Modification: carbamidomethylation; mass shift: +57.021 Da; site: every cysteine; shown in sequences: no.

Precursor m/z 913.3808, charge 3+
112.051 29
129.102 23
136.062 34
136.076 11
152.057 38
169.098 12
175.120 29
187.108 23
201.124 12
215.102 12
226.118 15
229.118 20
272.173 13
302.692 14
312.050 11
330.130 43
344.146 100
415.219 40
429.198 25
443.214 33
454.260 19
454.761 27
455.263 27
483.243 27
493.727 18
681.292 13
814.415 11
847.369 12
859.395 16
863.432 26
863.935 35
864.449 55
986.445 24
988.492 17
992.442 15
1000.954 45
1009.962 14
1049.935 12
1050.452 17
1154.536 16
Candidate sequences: {"IDDVVPADGDRS(ph)PS(ph)PAPQYDNHGR": "fairly confident"}
PTMs: phosphorylation on S12 and phosphorylation on S14
Error: +1.3 ppm
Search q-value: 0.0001
Stretches of unproven order: I1-D2, V5-S14, P15-A16, P17-D20, N21-G23
Peak assignments:
mz,ion
175.120,y(1)
483.243,y(4)
986.445,y(8)
493.727,y(8)^2
1154.536,y(10)
229.118,b(2)
344.146,b(3)
443.214,b(4)
1049.935,y(19)-H3PO4^2
201.124,a(2)
415.219,a(4)
330.130,internal DDV
429.198,internal DDVV
136.076,immonium Y

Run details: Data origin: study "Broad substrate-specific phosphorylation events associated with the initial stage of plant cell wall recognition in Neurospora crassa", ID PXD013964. The origin of the sample is Neurospora crassa. The sample: strain: FGSC 2489; genotype: wild type; medium: Vogel's salts, pre-grown on 2% sucrose; treatment: D-galacturonic acid + L-rhamnose; dose: 1 mM each; time: 2 minute; extract: IMAC phosphopeptide enrichment. Enzymatic digestion was performed using trypsin. Acquisition instrument: Q Exactive.